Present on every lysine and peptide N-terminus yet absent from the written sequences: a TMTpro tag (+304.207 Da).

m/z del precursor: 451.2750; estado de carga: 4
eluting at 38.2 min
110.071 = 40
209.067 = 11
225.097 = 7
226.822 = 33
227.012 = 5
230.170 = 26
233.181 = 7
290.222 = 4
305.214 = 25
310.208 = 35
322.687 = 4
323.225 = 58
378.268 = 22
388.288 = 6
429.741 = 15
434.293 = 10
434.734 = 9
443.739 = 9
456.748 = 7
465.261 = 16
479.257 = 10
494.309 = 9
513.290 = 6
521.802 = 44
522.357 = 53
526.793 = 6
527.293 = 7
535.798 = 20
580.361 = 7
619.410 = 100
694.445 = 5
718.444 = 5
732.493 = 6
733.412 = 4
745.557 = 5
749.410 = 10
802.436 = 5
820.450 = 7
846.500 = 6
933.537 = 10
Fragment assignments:
  522.357 y2
  619.410 y3
  310.208 y3(2+)
  732.493 y4
  718.444 b4
  846.500 b5
  933.537 b6
  535.798 b7(2+)
  434.293 y1-NH3
  526.793 b7-H2O(2+)
  225.097 int(SH)
  110.071 H immonium
  305.214 tag ion
  527.293 b7-H2O(2+)+i
Candidate peptides:
1) LATQQSHIPAK | 0.99
PTMs: only the fixed ones
Calculated monoisotopic mass: 1801.0707 Da
Precursor neutral mass: 1801.071 Da

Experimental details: The protein sample was treated with trypsin for digestion. Data were collected on Orbitrap Fusion Lumos.